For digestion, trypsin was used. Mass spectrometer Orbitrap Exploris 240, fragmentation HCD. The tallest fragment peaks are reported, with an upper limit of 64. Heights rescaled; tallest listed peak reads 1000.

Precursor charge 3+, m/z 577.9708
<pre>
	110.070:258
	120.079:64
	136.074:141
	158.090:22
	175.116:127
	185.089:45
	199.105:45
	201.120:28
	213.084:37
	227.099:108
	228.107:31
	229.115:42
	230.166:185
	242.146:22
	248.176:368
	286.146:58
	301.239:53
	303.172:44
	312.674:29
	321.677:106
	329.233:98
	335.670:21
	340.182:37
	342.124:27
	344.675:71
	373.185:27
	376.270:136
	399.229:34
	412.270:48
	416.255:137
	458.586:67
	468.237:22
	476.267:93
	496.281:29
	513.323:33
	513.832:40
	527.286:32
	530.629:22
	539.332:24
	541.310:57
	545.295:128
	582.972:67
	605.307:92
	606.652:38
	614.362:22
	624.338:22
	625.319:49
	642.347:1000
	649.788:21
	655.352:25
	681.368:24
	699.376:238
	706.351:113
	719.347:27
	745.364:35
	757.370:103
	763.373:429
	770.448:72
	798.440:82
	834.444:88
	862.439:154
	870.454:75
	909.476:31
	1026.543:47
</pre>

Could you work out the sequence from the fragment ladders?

In neutral form, the 3+ precursor at m/z 577.9708 has a mass of 1730.891 Da.

y ions in order from the C-terminus, measured from water plus a proton (19.018):
y1 175.116: +156.098 = R
y2 303.172: +128.056 = Q
y3 416.255: +113.083 = L/I
y4 545.295: +129.040 = E
y5 642.347: +97.052 = P
y6 757.370: +115.023 = D
y7 870.454: +113.084 = L/I
y ion 1026.543: +156.089 = a gap (could be R, or G + V, in either order)
Difference between MH+ and the last y ion: 705.35 = a stretch that the mass alone does not identify

b series (read from the N-terminus; start 1.007, a proton):
b1 329.233: +328.226 = V with the terminal +229.16
b2 476.267: +147.034 = M(+15.99)
b3 605.307: +129.040 = E
b4 706.351: +101.044 = T
b5 763.373: +57.022 = G
b6 862.439: +99.066 = V

Peptide match (tmt)-VM(ox)ETGVIDPEIQR; calc. mass 1730.908 Da. Note that the steps do not separate L from I.

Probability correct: 99%
Assigned peaks: y1 175.116, y2 303.172, y3 416.255, y4 545.295, y5 642.347, y5^2 321.677, y6 757.370, y7 870.454, y9 1026.543, b1 329.233, b2 476.267, b3 605.307, b4 706.351, b5 763.373, b6 862.439, y1-17 158.090, y2-17 286.146, y3-17 399.229, y4-18 527.286, y5-18 624.338, y5-17 625.319, y5-18^2 312.674, b2-64 412.270, b3-64 541.310, b5-64 699.376, b5-18 745.364, b6-64 798.440, a1 301.239, a6 834.444, DP-28 internal 185.089, PE-28 internal 199.105, ID-28 internal 201.120, DP internal 213.084, PE internal 227.099, ID internal 229.115, IQ internal 242.146, PEI internal 340.182, DPE internal 342.124, PEIQ internal 468.237, whole tag 230.166